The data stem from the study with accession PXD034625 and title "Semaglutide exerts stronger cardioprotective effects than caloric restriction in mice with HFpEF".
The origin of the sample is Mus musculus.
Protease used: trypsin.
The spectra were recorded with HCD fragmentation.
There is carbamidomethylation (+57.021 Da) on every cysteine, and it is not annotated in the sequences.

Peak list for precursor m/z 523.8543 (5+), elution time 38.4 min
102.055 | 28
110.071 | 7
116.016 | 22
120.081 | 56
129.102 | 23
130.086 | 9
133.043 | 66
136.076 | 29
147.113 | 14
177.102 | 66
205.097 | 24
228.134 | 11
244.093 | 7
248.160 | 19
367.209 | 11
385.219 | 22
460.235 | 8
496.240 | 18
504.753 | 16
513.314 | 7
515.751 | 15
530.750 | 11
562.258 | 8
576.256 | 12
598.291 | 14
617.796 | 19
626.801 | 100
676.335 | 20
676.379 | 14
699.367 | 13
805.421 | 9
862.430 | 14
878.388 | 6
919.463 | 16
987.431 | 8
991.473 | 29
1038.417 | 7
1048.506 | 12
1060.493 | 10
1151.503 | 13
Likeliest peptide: LNDKLDYECLVGFENEYKHTK (almost certain)
Chemical formula: C116H175N29O38S; Intensity explained: 89%; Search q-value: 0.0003; Precursor neutral mass: 2614.235 Da; Stretches of unproven order: L1-N2, D3-D6
Peak identities: immonium E 102.055, immonium H 110.071, immonium F 120.081, y(1)-H2O 129.102, y(1)-NH3 130.086, immonium C(cam) 133.043, immonium Y 136.076, y(1) 147.113, GF-CO internal 177.102, GF internal 205.097, b(2) 228.134, EN internal 244.093, y(2) 248.160, y(3)-H2O 367.209, y(3) 385.219, y(7)++ 460.235, b(8)++ 496.240, y(4) 513.314, y(8)-H2O++ 515.751, b(9)++ 576.256, y(9)++ 598.291, y(10)-H2O++ 617.796, y(10)++ 626.801, y(11)++ 676.335, y(5) 676.379, b(6) 699.367, y(6) 805.421, b(7) 862.430, y(7) 919.463, b(8) 991.473, y(8) 1048.506, b(9) 1151.503